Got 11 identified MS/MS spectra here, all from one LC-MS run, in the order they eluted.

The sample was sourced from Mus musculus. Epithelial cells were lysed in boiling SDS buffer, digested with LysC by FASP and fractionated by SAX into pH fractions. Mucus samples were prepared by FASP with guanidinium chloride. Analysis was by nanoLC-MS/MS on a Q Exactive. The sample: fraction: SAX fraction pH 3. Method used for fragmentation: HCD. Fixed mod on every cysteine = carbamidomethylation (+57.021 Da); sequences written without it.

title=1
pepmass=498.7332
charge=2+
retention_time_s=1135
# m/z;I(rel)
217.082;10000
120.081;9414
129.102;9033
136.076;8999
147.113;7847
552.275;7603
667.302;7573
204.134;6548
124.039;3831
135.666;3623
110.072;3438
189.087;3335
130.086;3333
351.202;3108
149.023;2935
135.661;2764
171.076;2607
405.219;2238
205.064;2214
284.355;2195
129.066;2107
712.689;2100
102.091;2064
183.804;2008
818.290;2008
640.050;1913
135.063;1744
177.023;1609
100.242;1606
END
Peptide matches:
  TDLDSGGFGK, probability 99%
Intensity explained: 57%
Fragment ions: 120.081 imm(F), 129.102 y1-H2O, 130.086 y1-NH3, 147.113 y1, 189.087 a2, 204.134 y2, 217.082 b2, 351.202 y3, 552.275 y6, 667.302 y7

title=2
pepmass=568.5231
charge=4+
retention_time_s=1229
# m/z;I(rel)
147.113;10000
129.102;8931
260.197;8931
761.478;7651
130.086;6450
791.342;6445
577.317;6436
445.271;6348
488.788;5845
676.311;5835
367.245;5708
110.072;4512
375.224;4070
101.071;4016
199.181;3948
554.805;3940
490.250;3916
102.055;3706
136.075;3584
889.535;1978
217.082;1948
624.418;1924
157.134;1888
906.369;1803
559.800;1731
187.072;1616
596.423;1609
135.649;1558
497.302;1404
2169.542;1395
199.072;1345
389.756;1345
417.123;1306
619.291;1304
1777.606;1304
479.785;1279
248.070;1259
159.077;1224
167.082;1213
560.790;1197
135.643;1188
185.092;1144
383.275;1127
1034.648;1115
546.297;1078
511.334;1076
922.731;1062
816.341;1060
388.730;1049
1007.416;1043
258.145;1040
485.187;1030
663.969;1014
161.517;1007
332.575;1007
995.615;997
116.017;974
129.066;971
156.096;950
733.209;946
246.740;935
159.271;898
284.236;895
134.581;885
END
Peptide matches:
  ILRQLHQSCQTDDGEDDLK, probability 99%
Intensity explained: 69%
Fragment ions: 101.071 imm(Q), 102.055 imm(E), 110.072 imm(H), 129.102 y1-H2O, 130.086 y1-NH3, 147.113 y1, 159.077 internal GE-CO, 187.072 internal GE, 199.072 internal TD-H2O, 199.181 a2, 217.082 internal TD, 248.070 internal SC, 260.197 y2, 375.224 y3, 383.275 b3, 417.123 internal DDGE, 445.271 b7^2+, 479.785 b8-H2O^2+, 488.788 b8^2+, 490.250 y4, 511.334 b4, 559.800 b9-H2O^2+, 596.423 a5, 619.291 y5, 624.418 b5, 676.311 y6, 761.478 b6, 791.342 y7, 889.535 b7, 906.369 y8, 1007.416 y9

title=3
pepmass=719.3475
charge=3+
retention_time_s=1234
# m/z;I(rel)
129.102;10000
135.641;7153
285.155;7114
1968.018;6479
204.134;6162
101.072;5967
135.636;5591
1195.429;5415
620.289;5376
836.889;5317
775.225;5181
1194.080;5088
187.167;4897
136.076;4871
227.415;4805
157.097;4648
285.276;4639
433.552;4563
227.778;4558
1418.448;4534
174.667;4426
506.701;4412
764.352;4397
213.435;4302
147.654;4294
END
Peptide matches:
  VGQAQDILRTDSHDGETEGK, probability 90%
Intensity explained: 33%
Fragment ions: 101.072 imm(Q), 129.102 a2, 157.097 b2, 204.134 y2, 285.155 b3, 620.289 y6, 836.889 y15^2+

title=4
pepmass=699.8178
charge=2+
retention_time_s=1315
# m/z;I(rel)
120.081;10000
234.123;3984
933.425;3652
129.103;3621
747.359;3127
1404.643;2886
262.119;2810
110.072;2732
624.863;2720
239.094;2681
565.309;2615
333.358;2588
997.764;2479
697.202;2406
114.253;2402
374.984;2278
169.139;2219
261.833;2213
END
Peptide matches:
  NFGFGEGEEERK, probability 90%
Intensity explained: 47%
Fragment ions: 120.081 imm(F), 129.103 y1-H2O, 234.123 a2, 262.119 b2, 747.359 y6, 933.425 y8

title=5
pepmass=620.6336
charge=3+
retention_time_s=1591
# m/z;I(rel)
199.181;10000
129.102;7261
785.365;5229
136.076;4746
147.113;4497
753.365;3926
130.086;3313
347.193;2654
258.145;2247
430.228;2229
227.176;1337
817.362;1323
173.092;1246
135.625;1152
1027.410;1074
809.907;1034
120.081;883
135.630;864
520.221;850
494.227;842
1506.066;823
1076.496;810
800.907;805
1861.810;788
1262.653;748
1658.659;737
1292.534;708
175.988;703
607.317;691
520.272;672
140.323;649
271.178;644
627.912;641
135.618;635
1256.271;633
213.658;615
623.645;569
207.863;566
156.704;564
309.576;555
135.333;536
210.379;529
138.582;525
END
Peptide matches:
  ILSEM(ox)RSQYEIM(ox)AEK, probability 90%
Intensity explained: 66%
Fragment ions: 129.102 y1-H2O, 130.086 y1-NH3, 136.076 imm(Y), 138.582 y2^2+, 147.113 y1, 199.181 a2, 227.176 b2, 258.145 y2-H2O, 347.193 y3, 430.228 y4-CH4SO, 494.227 y4, 520.221 internal SEM(ox)R, 607.317 y5, 785.365 y13-CH4SO^2+, 817.362 y13^2+

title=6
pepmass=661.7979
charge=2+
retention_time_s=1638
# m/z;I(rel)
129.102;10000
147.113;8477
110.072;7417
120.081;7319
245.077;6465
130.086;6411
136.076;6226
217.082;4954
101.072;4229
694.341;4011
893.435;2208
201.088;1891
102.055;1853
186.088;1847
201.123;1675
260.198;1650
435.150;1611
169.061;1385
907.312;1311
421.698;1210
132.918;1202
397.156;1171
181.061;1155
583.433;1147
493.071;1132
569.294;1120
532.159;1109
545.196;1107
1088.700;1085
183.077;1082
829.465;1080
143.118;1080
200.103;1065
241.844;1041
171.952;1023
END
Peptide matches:
  DEGQAQGDFDIK, probability 90%
Intensity explained: 63%
Fragment ions: 101.072 imm(Q), 102.055 imm(E), 120.081 imm(F), 129.102 y1-H2O, 130.086 y1-NH3, 147.113 y1, 186.088 internal GQ, 200.103 internal QA, 217.082 a2, 245.077 b2, 260.198 y2, 435.150 internal GDFD, 694.341 y6, 893.435 y8

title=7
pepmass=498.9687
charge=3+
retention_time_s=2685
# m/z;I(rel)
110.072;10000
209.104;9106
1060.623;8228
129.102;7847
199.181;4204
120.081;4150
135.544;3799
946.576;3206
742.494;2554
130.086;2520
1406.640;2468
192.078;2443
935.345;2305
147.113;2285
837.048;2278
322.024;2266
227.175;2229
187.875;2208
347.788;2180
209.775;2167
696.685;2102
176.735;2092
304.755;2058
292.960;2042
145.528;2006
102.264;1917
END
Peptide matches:
  ILAHNGFVGRLIGK, probability 90%
Intensity explained: 62%
Fragment ions: 110.072 imm(H), 120.081 imm(F), 129.102 y1-H2O, 130.086 y1-NH3, 147.113 y1, 199.181 a2, 209.104 internal AH, 227.175 b2, 742.494 y7, 946.576 y9, 1060.623 y10

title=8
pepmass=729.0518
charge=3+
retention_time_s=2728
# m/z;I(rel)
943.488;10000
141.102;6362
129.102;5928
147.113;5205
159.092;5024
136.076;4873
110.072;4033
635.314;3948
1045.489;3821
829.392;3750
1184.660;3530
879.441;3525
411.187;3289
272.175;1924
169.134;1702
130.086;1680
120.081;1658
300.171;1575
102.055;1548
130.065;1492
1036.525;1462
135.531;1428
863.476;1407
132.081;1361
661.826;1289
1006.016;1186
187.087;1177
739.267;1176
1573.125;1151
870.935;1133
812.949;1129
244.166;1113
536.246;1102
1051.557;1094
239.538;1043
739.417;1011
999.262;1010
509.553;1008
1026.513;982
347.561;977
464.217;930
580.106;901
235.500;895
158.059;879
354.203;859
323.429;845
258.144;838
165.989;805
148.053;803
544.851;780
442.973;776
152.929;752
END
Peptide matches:
  LWCTFHRPELVRSNLEK, probability 90%
Intensity explained: 46%
Fragment ions: 102.055 imm(E), 110.072 imm(H), 120.081 imm(F), 129.102 y1-H2O, 130.086 y1-NH3, 147.113 y1, 159.092 imm(W), 258.144 y2-H2O, 272.175 a2, 300.171 b2, 661.826 b10-H2O^2+, 739.417 y12^2+, 812.949 y13^2+, 863.476 y14^2+, 943.488 y15^2+, 1036.525 y16^2+, 1184.660 y10

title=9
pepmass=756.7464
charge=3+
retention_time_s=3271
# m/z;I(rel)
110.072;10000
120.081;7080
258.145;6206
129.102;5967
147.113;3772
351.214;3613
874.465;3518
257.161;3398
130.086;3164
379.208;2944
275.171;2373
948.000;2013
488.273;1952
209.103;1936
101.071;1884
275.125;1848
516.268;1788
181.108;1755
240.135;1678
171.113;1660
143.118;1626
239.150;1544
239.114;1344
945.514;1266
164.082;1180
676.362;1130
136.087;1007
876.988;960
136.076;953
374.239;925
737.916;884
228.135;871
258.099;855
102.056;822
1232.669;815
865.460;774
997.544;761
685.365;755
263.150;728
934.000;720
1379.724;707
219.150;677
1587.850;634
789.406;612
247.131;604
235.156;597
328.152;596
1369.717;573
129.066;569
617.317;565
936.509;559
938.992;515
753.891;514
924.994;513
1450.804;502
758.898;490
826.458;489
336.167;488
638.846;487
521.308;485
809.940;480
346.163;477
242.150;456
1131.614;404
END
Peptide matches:
  AVAHHTTAAFIRVVGSEFVQK, probability 99%
Intensity explained: 82%
Fragment ions: 101.071 imm(Q), 102.056 imm(E), 110.072 imm(H), 120.081 imm(F), 129.102 y1-H2O, 130.086 y1-NH3, 143.118 a2, 147.113 y1, 171.113 b2, 181.108 internal AH-CO, 209.103 internal AH, 228.135 internal VQ, 239.114 internal HT, 242.150 b3, 247.131 internal HH-CO, 257.161 y2-H2O, 258.145 y2-NH3, 275.125 internal HH, 275.171 y2, 346.163 internal AHH, 351.214 a4, 374.239 y3, 379.208 b4, 488.273 a5, 516.268 b5, 521.308 y4, 617.317 b6, 638.846 b12^2+, 676.362 y18^3+, 737.916 b14^2+, 789.406 b8, 809.940 b16^2+, 826.458 y15^2+, 865.460 b17-H2O^2+, 874.465 b17^2+, 876.988 y16^2+, 936.509 y17-H2O^2+, 938.992 b18-H2O^2+, 945.514 y17^2+, 948.000 b18^2+, 1131.614 y10-NH3

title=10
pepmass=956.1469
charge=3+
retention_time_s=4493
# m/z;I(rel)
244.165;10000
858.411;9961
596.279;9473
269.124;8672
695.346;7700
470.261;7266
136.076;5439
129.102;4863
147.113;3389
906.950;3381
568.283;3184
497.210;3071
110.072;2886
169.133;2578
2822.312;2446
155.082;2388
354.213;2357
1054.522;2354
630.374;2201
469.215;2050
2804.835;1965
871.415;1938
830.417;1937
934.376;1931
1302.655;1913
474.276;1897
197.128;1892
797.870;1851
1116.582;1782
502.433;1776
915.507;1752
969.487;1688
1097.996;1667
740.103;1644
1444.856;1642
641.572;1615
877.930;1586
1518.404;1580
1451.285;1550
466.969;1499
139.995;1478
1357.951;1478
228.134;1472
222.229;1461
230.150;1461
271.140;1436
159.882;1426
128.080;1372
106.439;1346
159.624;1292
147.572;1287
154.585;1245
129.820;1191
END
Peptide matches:
  SNASHVVYPVPGNLEEEEWVRPVMK, probability 90%
Intensity explained: 50%
Fragment ions: 110.072 imm(H), 129.102 y1-H2O, 136.076 imm(Y), 147.113 y1, 269.124 internal PGN, 469.215 a5, 474.276 y4, 497.210 b5, 568.283 a6, 596.279 b6, 630.374 y5, 695.346 b7, 830.417 a8, 858.411 b8, 906.950 y15^2+, 1054.522 b10, 1302.655 y10

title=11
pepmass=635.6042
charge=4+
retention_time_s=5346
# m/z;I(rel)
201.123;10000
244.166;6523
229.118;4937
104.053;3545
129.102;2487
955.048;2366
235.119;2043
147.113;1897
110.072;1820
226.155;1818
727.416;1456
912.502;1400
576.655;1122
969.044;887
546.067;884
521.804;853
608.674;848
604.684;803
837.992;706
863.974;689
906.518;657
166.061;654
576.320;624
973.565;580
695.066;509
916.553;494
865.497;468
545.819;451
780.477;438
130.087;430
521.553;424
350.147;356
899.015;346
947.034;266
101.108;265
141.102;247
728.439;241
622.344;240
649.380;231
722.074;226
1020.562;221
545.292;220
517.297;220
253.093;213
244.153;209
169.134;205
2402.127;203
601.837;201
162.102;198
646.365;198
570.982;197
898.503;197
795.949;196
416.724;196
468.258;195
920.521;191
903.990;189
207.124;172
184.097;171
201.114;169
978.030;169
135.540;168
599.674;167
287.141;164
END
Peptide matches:
  DLMPHDLARAALSGLLHRTNIPK, probability 90%
Intensity explained: 67%
Fragment ions: 101.108 imm(K), 104.053 imm(M), 110.072 imm(H), 129.102 y1-H2O, 130.087 y1-NH3, 147.113 y1, 201.123 a2, 207.124 internal PH-CO, 226.155 y2-H2O, 229.118 b2, 235.119 internal PH, 244.166 y2, 253.093 internal HD, 350.147 internal PHD, 649.380 y18^3+, 695.066 y19^3+, 727.416 y20^3+, 728.439 y6, 865.497 y7, 973.565 y18^2+